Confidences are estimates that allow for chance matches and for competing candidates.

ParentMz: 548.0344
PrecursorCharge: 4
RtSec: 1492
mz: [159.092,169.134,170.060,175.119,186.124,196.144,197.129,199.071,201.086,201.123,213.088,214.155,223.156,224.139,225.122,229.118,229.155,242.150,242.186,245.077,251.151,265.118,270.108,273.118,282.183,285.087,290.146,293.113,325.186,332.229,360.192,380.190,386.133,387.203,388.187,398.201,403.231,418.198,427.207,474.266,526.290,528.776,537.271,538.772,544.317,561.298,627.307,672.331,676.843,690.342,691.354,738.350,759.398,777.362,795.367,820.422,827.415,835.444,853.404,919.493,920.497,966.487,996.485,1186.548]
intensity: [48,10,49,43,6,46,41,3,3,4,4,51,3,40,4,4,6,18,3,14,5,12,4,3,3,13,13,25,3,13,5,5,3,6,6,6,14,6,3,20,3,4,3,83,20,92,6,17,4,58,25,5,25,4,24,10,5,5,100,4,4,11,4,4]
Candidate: WDEIKPQVHHVEFPDGKK - 90%
Theoretical neutral mass: 2188.1065 Da | Explained intensity: 15% | Bonds covered: 6 of 17 | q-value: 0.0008 | From protein: Adenosylhomocysteinase (ahcY, Q9ABH0) | Protein's organism: Caulobacter vibrioides | Precursor neutral mass: 2188.108 Da
Identified fragments:
| m/z | ion |
|---|---|
| 159.092 | imm W |
| 332.229 | y3 |
| 526.290 | y5-H2O |
| 528.776 | y9(2+) |
| 544.317 | y5 |
| 627.307 | b10-NH3(2+) |
| 672.331 | b5 |
| 676.843 | b11-NH3(2+) |
| 759.398 | y13(2+) |
| 820.422 | y7 |
| 919.493 | y8 |
| 920.497 | y8 iso1 |
Further peaks fit a co-eluting peptide: QLYESALDR [z=2] - y1 175.119, b2 242.150, y2 290.146, y3 403.231, y4 474.266, y5 561.298, y6 690.342, y7 853.404, y8 966.487

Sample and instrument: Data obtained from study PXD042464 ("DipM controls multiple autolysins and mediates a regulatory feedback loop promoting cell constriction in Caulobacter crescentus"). Sample: Caulobacter vibrioides. Conditions of this sample: strain: NA1000 derivative; material: cells; extract: anti-FLAG co-immunoprecipitation after formaldehyde crosslinking. Protease: trypsin. Data were collected with HCD fragmentation on Q Exactive Plus.